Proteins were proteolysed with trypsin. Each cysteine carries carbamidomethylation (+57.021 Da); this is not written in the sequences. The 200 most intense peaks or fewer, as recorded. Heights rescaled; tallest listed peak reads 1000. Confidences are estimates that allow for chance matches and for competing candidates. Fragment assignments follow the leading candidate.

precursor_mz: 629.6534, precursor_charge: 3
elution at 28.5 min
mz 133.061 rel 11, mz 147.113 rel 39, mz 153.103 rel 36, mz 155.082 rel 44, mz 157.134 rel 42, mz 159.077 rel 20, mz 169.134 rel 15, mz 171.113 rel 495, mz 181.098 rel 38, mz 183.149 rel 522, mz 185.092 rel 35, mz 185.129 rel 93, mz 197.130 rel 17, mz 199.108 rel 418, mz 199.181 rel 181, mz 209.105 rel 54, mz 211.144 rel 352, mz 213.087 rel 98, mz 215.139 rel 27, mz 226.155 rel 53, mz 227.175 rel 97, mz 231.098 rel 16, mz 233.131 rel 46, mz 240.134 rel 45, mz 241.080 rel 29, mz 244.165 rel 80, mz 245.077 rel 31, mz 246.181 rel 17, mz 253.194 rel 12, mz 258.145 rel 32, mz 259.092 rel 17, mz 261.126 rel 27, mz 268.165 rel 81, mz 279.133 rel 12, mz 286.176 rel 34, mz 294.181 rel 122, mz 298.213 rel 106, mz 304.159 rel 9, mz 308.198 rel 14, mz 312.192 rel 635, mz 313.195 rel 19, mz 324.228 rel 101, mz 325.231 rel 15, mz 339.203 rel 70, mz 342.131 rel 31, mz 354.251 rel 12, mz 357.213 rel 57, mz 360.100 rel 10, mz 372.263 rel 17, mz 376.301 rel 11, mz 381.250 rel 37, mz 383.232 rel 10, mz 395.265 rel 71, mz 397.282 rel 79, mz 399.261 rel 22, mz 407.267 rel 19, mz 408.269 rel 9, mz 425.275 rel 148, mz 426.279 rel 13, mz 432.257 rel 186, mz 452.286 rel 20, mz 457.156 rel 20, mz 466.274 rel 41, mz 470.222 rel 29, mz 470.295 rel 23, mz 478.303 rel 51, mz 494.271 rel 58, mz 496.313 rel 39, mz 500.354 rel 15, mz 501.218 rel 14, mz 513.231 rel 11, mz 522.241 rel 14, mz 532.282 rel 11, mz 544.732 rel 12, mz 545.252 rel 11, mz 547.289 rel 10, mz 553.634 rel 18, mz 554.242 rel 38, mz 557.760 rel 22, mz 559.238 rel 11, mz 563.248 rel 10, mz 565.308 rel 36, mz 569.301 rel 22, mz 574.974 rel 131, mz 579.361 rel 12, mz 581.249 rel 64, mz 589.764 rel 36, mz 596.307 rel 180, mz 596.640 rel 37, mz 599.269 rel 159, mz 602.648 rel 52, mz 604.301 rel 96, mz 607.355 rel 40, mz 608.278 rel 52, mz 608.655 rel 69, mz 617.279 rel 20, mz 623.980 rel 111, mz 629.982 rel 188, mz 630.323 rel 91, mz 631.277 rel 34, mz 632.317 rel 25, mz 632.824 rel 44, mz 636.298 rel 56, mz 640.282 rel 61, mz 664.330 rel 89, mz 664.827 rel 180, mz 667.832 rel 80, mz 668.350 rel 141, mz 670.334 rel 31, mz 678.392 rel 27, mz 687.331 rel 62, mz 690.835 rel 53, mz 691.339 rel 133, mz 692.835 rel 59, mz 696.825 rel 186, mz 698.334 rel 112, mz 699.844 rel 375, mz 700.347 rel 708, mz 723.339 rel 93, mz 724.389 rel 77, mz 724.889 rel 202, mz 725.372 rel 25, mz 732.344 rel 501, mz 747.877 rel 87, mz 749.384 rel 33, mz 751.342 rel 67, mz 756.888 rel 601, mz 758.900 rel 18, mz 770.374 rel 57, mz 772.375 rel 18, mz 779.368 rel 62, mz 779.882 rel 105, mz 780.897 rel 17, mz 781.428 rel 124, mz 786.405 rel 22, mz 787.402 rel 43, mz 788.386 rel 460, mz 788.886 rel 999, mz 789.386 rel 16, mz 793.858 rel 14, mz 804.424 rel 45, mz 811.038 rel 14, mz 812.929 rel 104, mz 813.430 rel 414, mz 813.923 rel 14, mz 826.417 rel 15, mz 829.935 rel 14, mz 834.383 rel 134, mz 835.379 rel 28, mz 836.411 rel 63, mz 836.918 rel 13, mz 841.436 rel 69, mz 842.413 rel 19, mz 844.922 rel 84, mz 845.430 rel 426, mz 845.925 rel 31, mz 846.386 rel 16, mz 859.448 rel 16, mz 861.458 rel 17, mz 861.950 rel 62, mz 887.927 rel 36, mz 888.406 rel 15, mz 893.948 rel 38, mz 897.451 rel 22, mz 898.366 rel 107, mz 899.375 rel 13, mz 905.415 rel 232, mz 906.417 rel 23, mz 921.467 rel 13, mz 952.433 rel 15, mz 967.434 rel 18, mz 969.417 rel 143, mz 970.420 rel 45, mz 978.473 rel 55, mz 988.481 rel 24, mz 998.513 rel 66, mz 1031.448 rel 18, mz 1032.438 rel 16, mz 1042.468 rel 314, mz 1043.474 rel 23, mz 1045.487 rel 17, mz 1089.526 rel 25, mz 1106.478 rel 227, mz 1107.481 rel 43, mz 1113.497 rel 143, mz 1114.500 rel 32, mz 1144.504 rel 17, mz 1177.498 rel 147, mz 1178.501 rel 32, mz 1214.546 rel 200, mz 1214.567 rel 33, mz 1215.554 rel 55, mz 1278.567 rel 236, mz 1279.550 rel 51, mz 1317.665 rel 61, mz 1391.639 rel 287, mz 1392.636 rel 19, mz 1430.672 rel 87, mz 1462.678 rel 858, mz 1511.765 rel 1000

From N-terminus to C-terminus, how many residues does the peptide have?
Peptide length = 17 residues.

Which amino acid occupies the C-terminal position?
Lysine, K.

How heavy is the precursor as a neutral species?
Evaluating 3 × (m/z − 1.00728) gives 1885.938 Da.

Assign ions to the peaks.
147.113 y1+, 432.257 y3+, 547.289 y4+, 604.301 y5+, 751.342 y6+, 898.366 y7+, 969.417 y8+, 1106.478 y9+, 1177.498 y10+, 1278.567 y11+, 1391.639 y12+, 1462.678 y13+, 788.386 y14++, 844.922 y15++, 199.108 b2+, 312.192 b3+, 425.275 b4+, 496.313 b5+, 258.145 y2-H2O+, 834.383 y7-CH4SO+, 905.415 y8-CH4SO+, 1042.468 y9-CH4SO+, 544.732 y9-H2O++, 1214.567 y11-CH4SO+, 631.277 y11-NH3++, 723.339 y13-NH3++, 1511.765 y14-CH4SO+, 779.368 y14-H2O++, 779.882 y14-NH3++, 812.929 y15-CH4SO++, 836.411 y15-NH3++, 181.098 b2-H2O+, 294.181 b3-H2O+, 407.267 b4-H2O+, 478.303 b5-H2O+, 171.113 a2+, 397.282 a4+, 623.980 precursor-NH3+++, 268.165 int ALT-H2O, 286.176 int ALT, 298.213 int IIA, 324.228 int PII, 357.213 int ALTA, 395.265 int PIIA, 399.261 int IALT, 313.195 b3+ 13C, 325.231 int PII 13C, 408.269 b4-H2O+ 13C, 426.279 b4+ 13C, 835.379 y7-CH4SO+ 13C, 836.918 y15-NH3++ 13C, 899.375 y7+ 13C, 906.417 y8-CH4SO+ 13C, 970.420 y8+ 13C, 1043.474 y9-CH4SO+ 13C, 1107.481 y9+ 13C, 1178.501 y10+ 13C, 1392.636 y12+ 13C

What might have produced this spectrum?
TPIIALTAHAM[Oxidation]M[Oxidation]GDREK (confidence 0.99)

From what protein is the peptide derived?
histidine kinase (SMACR_00616, A0A8S8ZHC5), residues 1163 to 1179.